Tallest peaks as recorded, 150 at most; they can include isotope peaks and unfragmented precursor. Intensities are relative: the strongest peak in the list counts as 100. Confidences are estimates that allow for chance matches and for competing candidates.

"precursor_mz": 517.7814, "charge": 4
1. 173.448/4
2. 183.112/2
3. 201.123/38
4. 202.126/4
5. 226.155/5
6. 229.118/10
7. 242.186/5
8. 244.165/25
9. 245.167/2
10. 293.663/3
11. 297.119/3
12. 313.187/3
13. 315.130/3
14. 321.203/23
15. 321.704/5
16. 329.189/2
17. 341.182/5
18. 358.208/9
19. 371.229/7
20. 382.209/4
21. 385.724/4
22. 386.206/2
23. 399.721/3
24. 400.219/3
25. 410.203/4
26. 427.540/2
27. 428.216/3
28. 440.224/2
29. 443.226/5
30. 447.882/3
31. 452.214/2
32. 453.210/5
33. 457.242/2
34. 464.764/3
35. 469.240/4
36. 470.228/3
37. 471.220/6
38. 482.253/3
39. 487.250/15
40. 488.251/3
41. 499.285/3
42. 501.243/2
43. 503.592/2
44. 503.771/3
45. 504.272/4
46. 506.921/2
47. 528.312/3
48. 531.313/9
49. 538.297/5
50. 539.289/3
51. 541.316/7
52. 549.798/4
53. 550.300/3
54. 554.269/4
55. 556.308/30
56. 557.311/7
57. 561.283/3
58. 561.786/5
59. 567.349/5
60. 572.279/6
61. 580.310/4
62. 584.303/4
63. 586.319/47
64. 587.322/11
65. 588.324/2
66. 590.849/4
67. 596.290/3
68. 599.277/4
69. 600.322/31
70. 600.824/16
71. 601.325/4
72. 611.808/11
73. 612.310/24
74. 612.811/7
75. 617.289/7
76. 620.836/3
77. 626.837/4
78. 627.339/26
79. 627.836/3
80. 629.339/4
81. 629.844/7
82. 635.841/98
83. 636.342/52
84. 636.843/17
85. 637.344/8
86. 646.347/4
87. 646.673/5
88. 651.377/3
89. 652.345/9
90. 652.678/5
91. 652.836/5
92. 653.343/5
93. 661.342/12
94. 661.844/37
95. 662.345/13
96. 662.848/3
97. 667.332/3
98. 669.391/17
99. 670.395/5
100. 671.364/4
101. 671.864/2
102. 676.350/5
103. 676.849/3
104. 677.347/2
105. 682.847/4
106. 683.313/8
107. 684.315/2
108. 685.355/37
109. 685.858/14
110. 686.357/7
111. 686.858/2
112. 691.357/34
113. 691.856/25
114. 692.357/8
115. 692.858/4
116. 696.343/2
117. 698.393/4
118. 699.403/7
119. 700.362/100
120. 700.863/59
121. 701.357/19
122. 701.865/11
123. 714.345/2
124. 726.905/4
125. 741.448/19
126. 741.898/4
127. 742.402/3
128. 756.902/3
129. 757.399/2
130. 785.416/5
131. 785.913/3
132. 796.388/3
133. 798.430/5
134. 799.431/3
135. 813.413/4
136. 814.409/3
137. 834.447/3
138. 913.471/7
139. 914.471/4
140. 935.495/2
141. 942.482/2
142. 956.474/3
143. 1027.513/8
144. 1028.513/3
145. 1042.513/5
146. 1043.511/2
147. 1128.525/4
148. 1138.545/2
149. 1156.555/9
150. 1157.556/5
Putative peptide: LKEGAGLEATRNEIVENPK
Confidence: very high
Modifications: none
Formula: C88H150N26O31
Calculated monoisotopic mass: 2067.0960 Da
Backbone bonds with an ion: 16 of 18
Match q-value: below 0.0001
Source protein: NLPA lipoprotein (CLOSTASPAR_03653, C0D313)
Observed mass: 2067.096 Da
Marked peaks:
  700.36 y12²⁺
  635.84 y11²⁺
  700.86 y12²⁺+i
  636.34 y11²⁺+i
  586.32 y5
  201.12 int VE-CO
  685.36 b13²⁺
  691.36 y12-H2O²⁺
  600.32 y10²⁺
  556.31 b6
  691.86 y12-H2O²⁺+i
  244.17 y2
  636.84 y11²⁺+2i
  669.39 b7
  600.82 y10²⁺+i
  487.25 y4
  685.86 b13²⁺+i
  587.32 y5+i
  229.12 int VE
  652.35 y18³⁺
  358.21 y3
  692.36 y12-H2O²⁺+2i
  637.34 y11²⁺+3i
  557.31 b6+i
  699.40 y6
  686.36 b13²⁺+2i
  371.23 b3
  785.42 y14²⁺
  652.68 y18³⁺+i
  538.30 b6-H2O
  242.19 b2
  798.43 b8
  670.40 b7+i
  676.35 b13-H2O²⁺
  226.16 y2-H2O
  341.18 y3-NH3
  202.13 int VE-CO+i
  601.33 y10²⁺+2i
  549.80 y9²⁺
  741.90 b14²⁺
  626.84 y11-H2O²⁺
  692.86 y12-H2O²⁺+3i
  469.24 y4-H2O
  676.85 b13-H2O²⁺+i
  620.84 b12²⁺
  756.90 y13²⁺
  488.25 y4+i
  399.72 b8²⁺
  293.66 y5²⁺
  742.40 b14²⁺+i
  315.13 int EGAG
  651.38 b7-H2O
  799.43 b8+i
  499.29 b5
  550.30 y9²⁺+i
  528.31 a6
  470.23 y4-NH3
  785.91 y14²⁺+i
  400.22 b8²⁺+i
  588.32 y5+2i
  386.21 int KEGA
  757.40 y13²⁺+i
  245.17 y2+i
  457.24 b13³⁺
  501.24 int TRNE
  677.35 b13-H2O²⁺+2i
  942.48 y8
  686.86 b13²⁺+3i

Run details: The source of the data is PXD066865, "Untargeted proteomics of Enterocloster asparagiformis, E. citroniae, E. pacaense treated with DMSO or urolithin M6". Sample conditions: material: cell lysate; treatment: vehicle (DMSO); time: 4 h. The enzyme used for digestion was trypsin. Acquired on Orbitrap Fusion.